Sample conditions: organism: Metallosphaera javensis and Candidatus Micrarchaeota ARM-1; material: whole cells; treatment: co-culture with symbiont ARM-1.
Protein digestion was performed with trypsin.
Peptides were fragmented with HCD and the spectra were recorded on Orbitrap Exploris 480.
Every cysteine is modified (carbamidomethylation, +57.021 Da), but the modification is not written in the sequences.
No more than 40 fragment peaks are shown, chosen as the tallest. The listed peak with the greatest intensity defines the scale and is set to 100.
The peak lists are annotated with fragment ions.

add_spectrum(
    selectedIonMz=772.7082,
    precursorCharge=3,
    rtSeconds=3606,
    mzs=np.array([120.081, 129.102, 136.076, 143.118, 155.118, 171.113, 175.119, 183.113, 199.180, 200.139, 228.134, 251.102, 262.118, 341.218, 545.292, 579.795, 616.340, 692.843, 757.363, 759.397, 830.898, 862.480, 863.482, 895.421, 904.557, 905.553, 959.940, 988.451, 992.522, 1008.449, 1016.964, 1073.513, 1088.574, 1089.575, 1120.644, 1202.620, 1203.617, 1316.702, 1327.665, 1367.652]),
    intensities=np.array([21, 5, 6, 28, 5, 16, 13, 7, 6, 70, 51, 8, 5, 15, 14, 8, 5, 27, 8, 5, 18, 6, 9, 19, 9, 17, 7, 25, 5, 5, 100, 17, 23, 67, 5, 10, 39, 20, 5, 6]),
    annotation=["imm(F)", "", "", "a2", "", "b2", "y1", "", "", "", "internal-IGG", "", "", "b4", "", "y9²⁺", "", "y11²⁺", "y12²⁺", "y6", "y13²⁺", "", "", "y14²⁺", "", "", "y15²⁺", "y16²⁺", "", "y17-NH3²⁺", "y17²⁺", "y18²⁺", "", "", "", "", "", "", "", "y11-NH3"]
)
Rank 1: GLIGGEEFEPEERNPMIGWR
Certainty: confident
Molecular formula: C102H154N28O32S
Mass error: +1.0 ppm
Bond coverage: 11 of 19
Observed mass: 2315.103 Da
Stretches of unproven order: G1-L2, P10-E11, E12-N14, P15-W19